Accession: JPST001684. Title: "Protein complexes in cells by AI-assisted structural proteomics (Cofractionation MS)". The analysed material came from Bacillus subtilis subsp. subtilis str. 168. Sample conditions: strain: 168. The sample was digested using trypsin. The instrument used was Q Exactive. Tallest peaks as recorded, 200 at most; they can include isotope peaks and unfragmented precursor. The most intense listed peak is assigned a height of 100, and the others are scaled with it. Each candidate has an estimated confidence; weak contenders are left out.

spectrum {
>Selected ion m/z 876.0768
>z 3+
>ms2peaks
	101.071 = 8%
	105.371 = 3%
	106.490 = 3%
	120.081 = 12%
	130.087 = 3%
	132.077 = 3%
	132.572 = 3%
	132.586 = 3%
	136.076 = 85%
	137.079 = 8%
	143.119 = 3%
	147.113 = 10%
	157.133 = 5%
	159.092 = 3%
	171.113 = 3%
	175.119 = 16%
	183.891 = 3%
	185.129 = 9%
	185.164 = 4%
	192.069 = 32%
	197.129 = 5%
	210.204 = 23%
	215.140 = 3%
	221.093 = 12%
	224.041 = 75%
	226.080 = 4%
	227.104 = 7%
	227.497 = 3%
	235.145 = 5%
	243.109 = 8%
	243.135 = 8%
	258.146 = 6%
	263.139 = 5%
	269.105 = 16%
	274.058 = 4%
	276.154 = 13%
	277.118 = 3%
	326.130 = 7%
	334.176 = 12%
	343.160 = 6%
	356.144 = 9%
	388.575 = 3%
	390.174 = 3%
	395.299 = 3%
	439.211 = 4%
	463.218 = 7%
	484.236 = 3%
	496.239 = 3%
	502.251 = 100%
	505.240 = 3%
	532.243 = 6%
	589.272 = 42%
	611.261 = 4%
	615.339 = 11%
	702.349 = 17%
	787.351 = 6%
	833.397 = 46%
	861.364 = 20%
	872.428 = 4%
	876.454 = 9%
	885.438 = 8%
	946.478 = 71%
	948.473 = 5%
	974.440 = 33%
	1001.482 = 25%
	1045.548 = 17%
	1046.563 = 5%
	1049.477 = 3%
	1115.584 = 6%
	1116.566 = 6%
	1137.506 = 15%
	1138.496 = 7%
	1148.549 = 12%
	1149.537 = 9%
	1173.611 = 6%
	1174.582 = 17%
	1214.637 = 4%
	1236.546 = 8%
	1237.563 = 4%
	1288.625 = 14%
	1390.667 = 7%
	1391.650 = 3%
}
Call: MHGLGN[Deamidated]SYIYVNQFEEQLPEEK (very strong, 98%)
PTMs: deamidation on N6; Chemical formula: C117H172N28O39S; Precursor mass error: +1.1 ppm; Bond coverage: 16 of 21; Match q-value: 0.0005; Protein: Diaminopimelate epimerase (dapF, O32114); Protein positions: 9-30; Taxon: Bacillus subtilis; Observed mass: 2625.209 Da; Order not fixed by the main ion series: M1-H2, S7-Y8, N12-Q13, E16-Q17, P19-E20
Assigned peaks: 147.113 = y1, 276.154 = y2, 502.251 = y4, 615.339 = y5, 872.428 = y7, 1001.482 = y8, 1148.549 = y9, 1390.667 = y11, 269.105 = b2, 326.130 = b3, 439.211 = b4, 496.239 = b5, 611.261 = b6, 861.364 = b8, 974.440 = b9, 1137.506 = b10, 130.087 = y1-NH3, 258.146 = y2-H2O, 484.236 = y4-H2O, 343.160 = internal-GLGN[Deamidated], 356.144 = internal-PEE, 505.240 = internal-YVNQ, 101.071 = immonium Q, 120.081 = immonium F, 136.076 = immonium Y, 137.079 = immonium Y 13C